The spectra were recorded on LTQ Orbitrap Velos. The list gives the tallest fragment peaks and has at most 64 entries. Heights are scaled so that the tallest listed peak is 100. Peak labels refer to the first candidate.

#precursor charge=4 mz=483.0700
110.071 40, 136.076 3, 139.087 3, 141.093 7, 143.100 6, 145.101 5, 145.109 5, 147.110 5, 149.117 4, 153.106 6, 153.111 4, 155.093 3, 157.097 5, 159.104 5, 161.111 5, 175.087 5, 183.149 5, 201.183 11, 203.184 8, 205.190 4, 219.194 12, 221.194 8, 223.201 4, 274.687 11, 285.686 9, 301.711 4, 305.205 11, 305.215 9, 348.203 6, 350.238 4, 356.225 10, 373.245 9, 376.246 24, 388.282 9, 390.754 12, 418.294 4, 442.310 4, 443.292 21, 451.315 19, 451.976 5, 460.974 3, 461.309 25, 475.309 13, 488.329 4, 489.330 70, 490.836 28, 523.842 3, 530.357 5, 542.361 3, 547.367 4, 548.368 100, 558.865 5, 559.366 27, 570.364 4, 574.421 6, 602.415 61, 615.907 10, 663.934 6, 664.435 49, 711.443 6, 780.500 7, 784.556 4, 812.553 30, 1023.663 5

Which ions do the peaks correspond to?
m/z 451.315: y1
m/z 548.368: y2
m/z 274.687: y2^2
m/z 490.836: y3^2
m/z 559.366: y4^2
m/z 373.245: y4^3
m/z 615.907: y5^2
m/z 664.435: y6^2
m/z 443.292: y6^3
m/z 376.246: b1
m/z 489.330: b2
m/z 602.415: b3
m/z 812.553: b5
m/z 475.309: b6^2
m/z 461.309: b7^3
m/z 530.357: y2-H2O
m/z 574.421: a3
m/z 784.556: a5
m/z 348.203: int(PLH)
m/z 542.361: int(HK(itraq8)-CO)
m/z 570.364: int(HK(itraq8))
m/z 780.500: int(PLHK(itraq8))
m/z 110.071: immonium H
m/z 305.215: whole tag

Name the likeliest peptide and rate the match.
{"(itraq8)-ALIPLHK(itraq8)PK(itraq8)": "almost certain"}